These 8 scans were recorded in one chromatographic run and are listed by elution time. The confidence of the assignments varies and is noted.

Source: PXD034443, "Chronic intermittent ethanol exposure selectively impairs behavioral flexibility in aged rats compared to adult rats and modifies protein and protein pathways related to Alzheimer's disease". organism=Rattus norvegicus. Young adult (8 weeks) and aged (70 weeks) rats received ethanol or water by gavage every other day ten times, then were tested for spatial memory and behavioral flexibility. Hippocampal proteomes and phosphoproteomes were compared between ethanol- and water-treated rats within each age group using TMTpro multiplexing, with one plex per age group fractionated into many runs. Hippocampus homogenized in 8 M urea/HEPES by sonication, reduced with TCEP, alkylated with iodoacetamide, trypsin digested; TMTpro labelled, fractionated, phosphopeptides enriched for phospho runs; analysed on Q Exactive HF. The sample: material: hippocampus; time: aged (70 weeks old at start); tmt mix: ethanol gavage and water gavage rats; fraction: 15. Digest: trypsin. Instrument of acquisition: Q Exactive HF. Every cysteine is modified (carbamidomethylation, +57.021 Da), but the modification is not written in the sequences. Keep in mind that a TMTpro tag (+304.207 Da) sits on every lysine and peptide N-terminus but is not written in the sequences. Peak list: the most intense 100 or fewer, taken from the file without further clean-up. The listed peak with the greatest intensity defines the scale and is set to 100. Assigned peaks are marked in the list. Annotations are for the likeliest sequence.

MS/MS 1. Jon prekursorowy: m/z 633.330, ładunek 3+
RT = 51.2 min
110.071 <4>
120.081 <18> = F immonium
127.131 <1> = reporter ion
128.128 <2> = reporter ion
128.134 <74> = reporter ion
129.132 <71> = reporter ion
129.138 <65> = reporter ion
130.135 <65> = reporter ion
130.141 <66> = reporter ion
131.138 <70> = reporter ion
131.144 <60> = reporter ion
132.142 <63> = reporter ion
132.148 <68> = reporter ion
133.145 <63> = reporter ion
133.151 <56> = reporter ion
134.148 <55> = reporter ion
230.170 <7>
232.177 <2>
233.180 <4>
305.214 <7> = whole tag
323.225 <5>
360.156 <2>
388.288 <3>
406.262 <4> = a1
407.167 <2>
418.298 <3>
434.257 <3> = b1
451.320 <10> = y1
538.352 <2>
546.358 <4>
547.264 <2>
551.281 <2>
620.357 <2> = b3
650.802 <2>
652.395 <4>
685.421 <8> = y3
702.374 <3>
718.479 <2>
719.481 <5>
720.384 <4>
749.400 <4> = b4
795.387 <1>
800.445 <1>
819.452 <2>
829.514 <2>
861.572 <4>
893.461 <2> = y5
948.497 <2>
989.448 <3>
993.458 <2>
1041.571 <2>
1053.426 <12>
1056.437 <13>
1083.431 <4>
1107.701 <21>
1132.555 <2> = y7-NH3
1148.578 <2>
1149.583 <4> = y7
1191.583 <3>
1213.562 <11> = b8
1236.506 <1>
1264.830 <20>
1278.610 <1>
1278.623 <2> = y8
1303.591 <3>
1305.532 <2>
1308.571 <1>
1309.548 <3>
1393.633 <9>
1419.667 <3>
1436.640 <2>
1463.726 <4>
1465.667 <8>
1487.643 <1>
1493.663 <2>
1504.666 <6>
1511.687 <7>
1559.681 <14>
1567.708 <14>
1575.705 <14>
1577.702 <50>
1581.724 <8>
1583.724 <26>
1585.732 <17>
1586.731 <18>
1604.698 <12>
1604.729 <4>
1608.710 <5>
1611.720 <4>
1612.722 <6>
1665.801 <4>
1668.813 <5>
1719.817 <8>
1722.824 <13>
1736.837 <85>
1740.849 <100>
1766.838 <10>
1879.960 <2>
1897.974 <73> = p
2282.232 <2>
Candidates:
  ESVEQQADSFK with a sodium ion in place of a proton (+21.982 Da) (unlocalised) (confidence 0.40)
  none of these (confidence 0.60)

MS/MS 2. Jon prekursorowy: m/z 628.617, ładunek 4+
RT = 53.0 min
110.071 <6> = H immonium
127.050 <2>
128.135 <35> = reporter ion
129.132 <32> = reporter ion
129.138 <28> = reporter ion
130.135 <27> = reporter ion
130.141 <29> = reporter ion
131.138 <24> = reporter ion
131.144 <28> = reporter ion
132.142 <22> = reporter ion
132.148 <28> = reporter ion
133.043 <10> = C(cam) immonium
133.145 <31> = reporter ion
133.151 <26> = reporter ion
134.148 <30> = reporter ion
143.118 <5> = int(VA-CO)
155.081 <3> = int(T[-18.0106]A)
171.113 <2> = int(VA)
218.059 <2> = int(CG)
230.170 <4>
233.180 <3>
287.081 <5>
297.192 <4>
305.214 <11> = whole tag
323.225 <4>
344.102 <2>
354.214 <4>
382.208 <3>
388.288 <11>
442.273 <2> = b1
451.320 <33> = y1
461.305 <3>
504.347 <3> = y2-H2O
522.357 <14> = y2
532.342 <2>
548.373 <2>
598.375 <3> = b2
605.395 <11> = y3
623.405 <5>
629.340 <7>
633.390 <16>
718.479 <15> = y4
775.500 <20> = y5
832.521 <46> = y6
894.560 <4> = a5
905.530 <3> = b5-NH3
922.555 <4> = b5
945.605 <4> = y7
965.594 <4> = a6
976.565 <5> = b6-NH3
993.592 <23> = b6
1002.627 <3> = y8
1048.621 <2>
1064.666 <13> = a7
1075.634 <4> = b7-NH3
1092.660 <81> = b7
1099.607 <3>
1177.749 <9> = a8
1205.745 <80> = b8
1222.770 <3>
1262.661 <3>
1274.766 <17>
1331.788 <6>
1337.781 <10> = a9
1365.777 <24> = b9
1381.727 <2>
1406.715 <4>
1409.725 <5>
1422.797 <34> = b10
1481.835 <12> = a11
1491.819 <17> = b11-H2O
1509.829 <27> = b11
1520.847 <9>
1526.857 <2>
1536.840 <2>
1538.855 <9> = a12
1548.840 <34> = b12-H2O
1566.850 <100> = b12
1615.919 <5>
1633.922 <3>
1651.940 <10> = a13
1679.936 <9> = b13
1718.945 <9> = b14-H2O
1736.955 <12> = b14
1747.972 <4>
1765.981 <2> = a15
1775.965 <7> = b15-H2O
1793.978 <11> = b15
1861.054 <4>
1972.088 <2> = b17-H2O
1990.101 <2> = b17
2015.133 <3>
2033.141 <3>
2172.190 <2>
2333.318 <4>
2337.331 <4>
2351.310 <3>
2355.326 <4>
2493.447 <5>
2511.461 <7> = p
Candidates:
  HRPQVAVICGSGLGGLT[-18.0106]AK (confidence 0.65)
  none of these (confidence 0.35)

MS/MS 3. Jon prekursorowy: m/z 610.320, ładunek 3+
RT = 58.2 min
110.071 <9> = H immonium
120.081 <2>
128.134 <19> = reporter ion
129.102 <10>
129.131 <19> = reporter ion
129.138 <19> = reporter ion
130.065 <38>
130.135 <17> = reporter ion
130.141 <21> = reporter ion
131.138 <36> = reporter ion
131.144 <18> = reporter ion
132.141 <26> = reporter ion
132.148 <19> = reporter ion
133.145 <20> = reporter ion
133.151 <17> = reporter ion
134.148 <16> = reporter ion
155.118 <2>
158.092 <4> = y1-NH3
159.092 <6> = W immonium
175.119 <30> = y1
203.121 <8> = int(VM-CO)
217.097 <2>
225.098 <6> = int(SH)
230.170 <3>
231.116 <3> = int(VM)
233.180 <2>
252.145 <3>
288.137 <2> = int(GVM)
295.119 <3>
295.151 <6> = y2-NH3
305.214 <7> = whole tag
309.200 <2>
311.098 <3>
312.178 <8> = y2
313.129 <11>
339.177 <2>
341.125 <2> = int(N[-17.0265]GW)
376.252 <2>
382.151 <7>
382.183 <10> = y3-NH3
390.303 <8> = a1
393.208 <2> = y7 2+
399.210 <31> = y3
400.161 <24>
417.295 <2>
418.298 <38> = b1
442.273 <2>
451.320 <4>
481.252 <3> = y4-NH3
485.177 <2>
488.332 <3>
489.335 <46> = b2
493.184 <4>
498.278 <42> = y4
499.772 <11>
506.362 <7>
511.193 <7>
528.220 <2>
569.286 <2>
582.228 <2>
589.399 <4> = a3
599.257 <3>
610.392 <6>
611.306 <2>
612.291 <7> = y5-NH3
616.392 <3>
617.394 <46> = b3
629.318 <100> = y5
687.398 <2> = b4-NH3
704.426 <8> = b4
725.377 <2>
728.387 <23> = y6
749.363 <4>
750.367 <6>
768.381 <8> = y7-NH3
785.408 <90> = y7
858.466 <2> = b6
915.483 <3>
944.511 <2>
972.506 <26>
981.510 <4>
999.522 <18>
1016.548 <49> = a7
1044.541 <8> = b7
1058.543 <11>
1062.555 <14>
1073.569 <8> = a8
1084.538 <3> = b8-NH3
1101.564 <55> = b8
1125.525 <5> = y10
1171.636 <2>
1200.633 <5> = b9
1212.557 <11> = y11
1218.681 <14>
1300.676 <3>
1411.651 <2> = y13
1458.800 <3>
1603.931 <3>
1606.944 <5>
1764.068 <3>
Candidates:
  LAQSN[-17.0265]GWGVMVSHR (confidence 0.75)
  none of these (confidence 0.25)

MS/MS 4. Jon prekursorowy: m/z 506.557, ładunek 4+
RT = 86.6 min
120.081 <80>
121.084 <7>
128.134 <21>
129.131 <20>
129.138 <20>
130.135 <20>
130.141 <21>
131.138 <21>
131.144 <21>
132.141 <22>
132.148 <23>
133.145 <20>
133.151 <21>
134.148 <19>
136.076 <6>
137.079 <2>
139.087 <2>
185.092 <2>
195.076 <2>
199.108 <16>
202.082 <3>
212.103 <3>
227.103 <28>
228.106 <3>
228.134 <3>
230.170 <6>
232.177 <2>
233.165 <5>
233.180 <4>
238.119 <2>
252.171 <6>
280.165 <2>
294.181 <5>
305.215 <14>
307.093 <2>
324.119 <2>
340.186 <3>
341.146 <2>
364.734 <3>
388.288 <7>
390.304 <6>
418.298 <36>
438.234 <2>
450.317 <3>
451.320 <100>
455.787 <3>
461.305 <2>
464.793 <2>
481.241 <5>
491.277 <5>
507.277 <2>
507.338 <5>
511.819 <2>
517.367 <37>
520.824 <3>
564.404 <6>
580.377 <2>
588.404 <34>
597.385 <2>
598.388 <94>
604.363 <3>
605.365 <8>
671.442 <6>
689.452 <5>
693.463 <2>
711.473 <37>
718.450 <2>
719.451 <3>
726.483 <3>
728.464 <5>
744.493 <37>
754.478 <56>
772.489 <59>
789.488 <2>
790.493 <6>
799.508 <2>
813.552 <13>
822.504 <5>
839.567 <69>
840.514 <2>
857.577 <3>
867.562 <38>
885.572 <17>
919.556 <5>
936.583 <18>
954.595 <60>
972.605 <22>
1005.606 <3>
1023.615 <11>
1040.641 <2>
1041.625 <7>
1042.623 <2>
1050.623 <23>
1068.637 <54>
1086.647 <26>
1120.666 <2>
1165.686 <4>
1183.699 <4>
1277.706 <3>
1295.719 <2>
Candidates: unassigned

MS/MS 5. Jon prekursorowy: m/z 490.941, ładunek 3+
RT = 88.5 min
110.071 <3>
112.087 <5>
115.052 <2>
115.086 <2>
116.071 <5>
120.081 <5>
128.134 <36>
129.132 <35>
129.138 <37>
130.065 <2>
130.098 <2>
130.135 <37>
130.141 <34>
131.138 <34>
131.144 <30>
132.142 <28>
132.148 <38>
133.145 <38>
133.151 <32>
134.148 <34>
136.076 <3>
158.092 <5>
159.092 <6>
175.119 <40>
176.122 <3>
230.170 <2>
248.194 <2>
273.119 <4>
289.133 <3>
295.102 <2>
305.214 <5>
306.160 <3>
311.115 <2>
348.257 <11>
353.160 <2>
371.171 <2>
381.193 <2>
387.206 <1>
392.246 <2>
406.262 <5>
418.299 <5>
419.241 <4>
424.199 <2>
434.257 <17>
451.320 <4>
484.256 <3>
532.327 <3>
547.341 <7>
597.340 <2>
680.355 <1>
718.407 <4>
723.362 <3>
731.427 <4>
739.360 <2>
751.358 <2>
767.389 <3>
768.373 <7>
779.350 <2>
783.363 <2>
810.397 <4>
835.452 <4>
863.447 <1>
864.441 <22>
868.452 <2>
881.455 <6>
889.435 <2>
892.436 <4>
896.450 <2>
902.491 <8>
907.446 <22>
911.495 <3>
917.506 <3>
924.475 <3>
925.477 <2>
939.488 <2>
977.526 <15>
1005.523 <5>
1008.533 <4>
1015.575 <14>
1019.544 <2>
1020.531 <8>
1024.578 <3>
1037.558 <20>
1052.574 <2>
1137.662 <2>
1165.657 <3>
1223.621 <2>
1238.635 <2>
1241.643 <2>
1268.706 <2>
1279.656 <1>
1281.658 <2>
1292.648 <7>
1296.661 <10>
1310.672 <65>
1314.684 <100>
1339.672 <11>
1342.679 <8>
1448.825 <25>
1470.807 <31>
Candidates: unassigned

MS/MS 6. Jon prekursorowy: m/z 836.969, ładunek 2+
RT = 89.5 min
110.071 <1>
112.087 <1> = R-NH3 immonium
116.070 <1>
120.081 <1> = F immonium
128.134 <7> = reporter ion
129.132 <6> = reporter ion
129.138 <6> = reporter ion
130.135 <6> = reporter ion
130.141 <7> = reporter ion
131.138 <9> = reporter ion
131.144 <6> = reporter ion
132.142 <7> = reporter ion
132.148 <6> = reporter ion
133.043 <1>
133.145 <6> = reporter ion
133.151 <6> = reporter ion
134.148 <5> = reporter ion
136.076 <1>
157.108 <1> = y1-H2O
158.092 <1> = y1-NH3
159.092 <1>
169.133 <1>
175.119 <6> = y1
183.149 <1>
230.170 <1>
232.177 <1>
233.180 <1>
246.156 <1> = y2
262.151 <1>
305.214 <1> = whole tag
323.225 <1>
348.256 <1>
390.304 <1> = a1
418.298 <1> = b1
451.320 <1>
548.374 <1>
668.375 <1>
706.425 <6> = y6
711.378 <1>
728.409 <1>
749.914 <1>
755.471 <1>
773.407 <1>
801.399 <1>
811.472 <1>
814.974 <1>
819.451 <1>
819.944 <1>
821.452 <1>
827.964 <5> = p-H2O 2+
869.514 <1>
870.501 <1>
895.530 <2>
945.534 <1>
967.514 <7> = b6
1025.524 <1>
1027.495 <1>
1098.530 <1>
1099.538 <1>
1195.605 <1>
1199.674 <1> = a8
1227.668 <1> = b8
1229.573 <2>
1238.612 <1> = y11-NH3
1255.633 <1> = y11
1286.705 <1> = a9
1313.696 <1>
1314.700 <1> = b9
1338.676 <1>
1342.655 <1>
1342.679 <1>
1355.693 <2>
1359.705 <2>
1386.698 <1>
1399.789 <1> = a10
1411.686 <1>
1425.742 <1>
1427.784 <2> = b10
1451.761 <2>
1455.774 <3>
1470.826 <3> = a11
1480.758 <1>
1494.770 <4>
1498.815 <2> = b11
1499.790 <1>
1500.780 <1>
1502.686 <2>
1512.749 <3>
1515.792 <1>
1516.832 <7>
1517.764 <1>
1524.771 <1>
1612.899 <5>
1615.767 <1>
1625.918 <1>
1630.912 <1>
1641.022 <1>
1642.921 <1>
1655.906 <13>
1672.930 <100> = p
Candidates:
  LGLQNDLFSLAR with a sodium ion in place of a proton (+21.982 Da) (unlocalised) (confidence 0.40)
  none of these (confidence 0.60)

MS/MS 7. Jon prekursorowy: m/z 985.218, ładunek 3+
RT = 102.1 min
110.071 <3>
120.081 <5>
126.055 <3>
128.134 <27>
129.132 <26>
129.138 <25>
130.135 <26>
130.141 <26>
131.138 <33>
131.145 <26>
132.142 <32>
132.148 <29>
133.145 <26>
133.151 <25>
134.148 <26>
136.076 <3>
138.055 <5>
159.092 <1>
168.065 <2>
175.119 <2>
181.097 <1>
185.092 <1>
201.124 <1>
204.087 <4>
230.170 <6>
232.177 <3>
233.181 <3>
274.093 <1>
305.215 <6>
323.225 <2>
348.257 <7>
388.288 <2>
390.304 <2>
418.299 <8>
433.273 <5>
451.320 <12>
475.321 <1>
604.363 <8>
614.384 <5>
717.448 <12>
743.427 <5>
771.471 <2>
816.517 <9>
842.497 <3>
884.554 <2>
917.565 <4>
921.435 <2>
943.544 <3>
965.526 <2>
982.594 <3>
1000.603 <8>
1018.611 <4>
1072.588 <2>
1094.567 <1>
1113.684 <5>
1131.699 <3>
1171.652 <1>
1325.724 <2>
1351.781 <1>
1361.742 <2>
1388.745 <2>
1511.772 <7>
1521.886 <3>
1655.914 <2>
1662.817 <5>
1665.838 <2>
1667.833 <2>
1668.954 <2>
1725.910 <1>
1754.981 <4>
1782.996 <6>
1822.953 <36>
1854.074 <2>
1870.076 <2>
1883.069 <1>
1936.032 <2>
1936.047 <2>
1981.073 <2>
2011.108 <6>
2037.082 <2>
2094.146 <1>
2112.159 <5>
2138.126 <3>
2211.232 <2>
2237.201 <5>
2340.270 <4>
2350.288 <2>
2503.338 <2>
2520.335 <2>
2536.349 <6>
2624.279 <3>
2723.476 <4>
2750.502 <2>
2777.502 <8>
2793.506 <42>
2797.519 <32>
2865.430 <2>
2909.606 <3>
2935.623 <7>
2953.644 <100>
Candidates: not identified

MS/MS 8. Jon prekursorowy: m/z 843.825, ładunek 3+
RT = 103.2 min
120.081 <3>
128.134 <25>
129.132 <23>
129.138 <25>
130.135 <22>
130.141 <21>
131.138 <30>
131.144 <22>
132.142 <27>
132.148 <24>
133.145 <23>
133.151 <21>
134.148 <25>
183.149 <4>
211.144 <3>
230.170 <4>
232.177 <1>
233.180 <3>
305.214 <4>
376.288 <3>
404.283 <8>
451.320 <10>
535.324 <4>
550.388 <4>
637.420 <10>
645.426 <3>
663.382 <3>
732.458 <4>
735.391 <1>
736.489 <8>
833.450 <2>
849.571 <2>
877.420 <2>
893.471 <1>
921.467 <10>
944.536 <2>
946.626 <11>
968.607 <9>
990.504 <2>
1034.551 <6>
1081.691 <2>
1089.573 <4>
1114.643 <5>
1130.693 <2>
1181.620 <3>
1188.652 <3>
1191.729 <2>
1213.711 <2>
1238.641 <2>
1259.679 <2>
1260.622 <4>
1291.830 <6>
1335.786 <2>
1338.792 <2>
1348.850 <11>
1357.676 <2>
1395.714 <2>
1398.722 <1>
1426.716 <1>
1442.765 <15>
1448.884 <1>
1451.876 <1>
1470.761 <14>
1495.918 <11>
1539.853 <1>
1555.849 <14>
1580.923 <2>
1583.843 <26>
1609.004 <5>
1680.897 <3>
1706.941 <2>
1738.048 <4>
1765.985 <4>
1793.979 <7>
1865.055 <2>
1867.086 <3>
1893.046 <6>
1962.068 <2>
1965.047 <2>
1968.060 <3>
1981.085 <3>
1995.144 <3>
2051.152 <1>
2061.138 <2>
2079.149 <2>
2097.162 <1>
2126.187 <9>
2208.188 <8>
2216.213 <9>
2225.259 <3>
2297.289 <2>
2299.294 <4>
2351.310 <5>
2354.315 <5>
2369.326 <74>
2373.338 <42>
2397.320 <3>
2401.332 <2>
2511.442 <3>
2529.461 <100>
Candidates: no peptide assigned